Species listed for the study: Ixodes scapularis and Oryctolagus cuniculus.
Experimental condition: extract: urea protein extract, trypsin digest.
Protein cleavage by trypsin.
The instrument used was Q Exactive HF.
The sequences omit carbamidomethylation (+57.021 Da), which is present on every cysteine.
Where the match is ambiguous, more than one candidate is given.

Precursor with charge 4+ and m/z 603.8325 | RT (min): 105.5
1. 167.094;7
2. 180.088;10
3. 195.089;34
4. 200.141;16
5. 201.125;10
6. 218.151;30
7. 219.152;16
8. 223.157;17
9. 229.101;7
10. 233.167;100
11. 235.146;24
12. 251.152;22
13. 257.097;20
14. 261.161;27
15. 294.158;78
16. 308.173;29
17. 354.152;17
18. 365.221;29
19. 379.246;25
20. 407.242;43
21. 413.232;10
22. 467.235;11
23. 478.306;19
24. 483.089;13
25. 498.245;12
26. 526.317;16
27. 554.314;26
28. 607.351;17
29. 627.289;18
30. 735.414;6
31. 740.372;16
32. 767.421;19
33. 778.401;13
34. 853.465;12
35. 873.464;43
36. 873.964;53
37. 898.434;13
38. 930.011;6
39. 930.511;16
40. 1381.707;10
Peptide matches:
- LFVGHLPDGLRTEELQELFAK, probability 0.90
Mods: none | Formula: C111H174N28O32 | Calculated mass: 2411.2849 Da | Precursor mass error: +6.6 ppm | Intensity explained: 62% | Bond coverage: 9 of 20 | Residues the ladder does not order: L1-F2, V3-H5, P7-D8, G9-L15, A20-K21
Peak identities: [(200.141, "y2-H2O"), (201.125, "y2-NH3"), (218.151, "y2"), (233.167, "a2"), (261.161, "b2"), (294.158, "VGH internal"), (308.173, "GHL internal"), (365.221, "y3"), (407.242, "VGHL internal"), (478.306, "y4"), (526.317, "a5"), (554.314, "b5"), (607.351, "y5"), (735.414, "y6"), (767.421, "y13 2+"), (873.464, "y15 2+"), (873.964, "y15 2+ 13C"), (930.011, "y16 2+")]